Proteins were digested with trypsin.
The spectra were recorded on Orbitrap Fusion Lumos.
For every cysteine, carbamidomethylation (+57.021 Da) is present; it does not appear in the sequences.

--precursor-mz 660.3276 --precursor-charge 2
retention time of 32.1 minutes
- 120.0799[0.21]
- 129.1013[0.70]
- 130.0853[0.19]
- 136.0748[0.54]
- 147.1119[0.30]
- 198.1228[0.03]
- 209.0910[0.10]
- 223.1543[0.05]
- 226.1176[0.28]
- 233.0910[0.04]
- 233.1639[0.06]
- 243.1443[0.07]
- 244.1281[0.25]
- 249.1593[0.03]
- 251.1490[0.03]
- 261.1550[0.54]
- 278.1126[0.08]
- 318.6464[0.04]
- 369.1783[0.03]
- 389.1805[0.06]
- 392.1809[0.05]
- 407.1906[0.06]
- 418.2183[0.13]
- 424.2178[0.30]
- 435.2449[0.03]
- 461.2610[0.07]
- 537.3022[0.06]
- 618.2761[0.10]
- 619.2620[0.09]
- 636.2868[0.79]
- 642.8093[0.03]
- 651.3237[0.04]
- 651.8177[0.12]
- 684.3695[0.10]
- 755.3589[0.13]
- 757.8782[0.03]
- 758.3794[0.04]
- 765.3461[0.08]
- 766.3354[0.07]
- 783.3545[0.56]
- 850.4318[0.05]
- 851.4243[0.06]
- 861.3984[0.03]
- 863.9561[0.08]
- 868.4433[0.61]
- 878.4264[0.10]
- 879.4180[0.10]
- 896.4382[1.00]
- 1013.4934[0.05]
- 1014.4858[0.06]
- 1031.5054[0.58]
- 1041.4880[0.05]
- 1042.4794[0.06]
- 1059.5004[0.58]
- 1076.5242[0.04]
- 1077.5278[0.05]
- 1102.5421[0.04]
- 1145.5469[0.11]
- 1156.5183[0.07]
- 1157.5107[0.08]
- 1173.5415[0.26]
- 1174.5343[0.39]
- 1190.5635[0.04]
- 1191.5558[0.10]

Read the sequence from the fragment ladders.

The 2+ precursor ion, m/z 660.3276, has neutral mass 1318.641 Da.

Take water plus a proton (19.018) as the start and read the y series from the C-terminus:
y1 147.1119: +128.0941 = K
y2 261.1550: +114.0431 = N
y3 424.2178: +163.0628 = Y
y4 537.3022: +113.0844 = L/I
y5 684.3695: +147.0673 = F
Remaining mass between the last y ion and MH+: 635.28 = a gap of unknown composition

The b-ion series, read from the N-terminus, with a start of 1.007 (one proton):
b ion 418.2183: +417.2110 = a gap of unknown composition
b ion 636.2868: +218.0685 = tentatively A + M(+15.99), or M + S, order unknown
b ion 783.3545: +147.0677 = F
b ion 896.4382: +113.0837 = L/I
b ion 1059.5004: +163.0622 = Y
b ion 1173.5415: +114.0411 = N
Subtracting water and the last b ion from MH+: 128.10 = K

The steps fix [gap 417.2110][gap 218.0685]FLYNK, where a mass stands for residues that they leave open. L = Leu or Ile.

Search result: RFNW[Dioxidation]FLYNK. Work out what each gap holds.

RFN accounts for the 417.2110 gap (calc. 417.212).
W[Dioxidation] accounts for the 218.0685 gap (calc. 218.069).
The peptide's calculated mass is 1318.646 Da.

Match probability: 90%
Identified fragments: 147.1119 = y1; 261.1550 = y2; 424.2178 = y3; 537.3022 = y4; 684.3695 = y5; 418.2183 = b3; 636.2868 = b4; 318.6464 = b4++; 783.3545 = b5; 392.1809 = b5++; 896.4382 = b6; 1059.5004 = b7; 1173.5415 = b8; 129.1013 = y1-H2O; 130.0853 = y1-NH3; 243.1443 = y2-H2O; 244.1281 = y2-NH3; 407.1906 = y3-NH3; 618.2761 = b4-H2O; 619.2620 = b4-NH3; 765.3461 = b5-H2O; 766.3354 = b5-NH3; 878.4264 = b6-H2O; 879.4180 = b6-NH3; 1041.4880 = b7-H2O; 1042.4794 = b7-NH3; 1156.5183 = b8-NH3; 755.3589 = a5; 868.4433 = a6; 1031.5054 = a7; 1145.5469 = a8; 651.3237 = p-H2O++; 651.8177 = p-NH3++; 278.1126 = int YN; 120.0799 = F immonium; 136.0748 = Y immonium